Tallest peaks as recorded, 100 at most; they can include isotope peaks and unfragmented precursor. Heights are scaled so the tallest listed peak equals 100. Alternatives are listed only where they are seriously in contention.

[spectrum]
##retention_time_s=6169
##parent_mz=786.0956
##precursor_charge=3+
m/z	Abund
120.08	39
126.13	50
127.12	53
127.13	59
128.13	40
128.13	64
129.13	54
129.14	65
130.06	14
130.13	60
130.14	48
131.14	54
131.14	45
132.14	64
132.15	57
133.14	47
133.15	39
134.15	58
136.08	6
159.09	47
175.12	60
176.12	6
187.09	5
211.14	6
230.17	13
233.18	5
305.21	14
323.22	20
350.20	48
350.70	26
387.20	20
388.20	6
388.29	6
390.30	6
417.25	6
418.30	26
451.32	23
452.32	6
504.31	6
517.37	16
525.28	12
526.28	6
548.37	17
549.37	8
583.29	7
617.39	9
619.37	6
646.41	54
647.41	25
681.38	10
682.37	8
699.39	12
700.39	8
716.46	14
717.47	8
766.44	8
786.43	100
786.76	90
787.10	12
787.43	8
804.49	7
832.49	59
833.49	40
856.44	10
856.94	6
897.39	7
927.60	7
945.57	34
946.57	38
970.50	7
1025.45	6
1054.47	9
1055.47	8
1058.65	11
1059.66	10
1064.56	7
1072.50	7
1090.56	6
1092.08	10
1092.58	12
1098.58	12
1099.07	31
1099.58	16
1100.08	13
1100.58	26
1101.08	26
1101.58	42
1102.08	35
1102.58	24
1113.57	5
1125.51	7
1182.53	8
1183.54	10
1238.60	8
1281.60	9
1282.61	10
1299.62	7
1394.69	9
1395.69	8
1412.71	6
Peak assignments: 175.12 -> y1 +R, 387.20 -> y3 +PD, 699.39 -> y6 +VGR, 350.20 -> y6^2+, 418.30 -> b1 +[TMTpro]-L, 517.37 -> b2 +V, 646.41 -> b3 +E, 832.49 -> b4 +W, 945.57 -> b5 +I, 1058.65 -> b6 +I, 583.29 -> y5-NH3, 681.38 -> y6-H2O, 1054.47 -> y10-NH3, 1182.53 -> y11-NH3, 1281.60 -> y12-NH3, 1394.69 -> y13-NH3, 390.30 -> a1, 804.49 -> a4, 525.28 -> internal PDVGR, 159.09 -> W immonium, 305.21 -> intact tag, 126.13 -> reporter, 127.12 -> reporter, 127.13 -> reporter, 128.13 -> reporter, 128.13 -> reporter, 129.13 -> reporter, 129.14 -> reporter, 130.13 -> reporter, 130.14 -> reporter, 131.14 -> reporter, 131.14 -> reporter, 132.14 -> reporter, 132.15 -> reporter, 133.14 -> reporter, 133.15 -> reporter, 134.15 -> reporter, 176.12 -> y1 13C, 350.70 -> y6^2+ 13C, 388.20 -> y3 13C, 526.28 -> internal PDVGR 13C, 647.41 -> b3 13C, 700.39 -> y6 13C, 833.49 -> b4 13C, 946.57 -> b5 13C, 1055.47 -> y10-NH3 13C, 1059.66 -> b6 13C, 1183.54 -> y11-NH3 13C, 1282.61 -> y12-NH3 13C, 1395.69 -> y13-NH3 13C
Possible identities:
#1 [TMTpro]-LVEWIIVQCGPDVGRPDR | high
Calculated monoisotopic mass: 2355.2694 Da
Precursor error: -1.9 ppm
Cleavages seen: 9 of 17
Protein's organism: Homo sapiens

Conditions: Sample from Homo sapiens. The protein sample was treated with trypsin for digestion. Spectra were acquired by HCD fragmentation; the instrument was Orbitrap Exploris 480.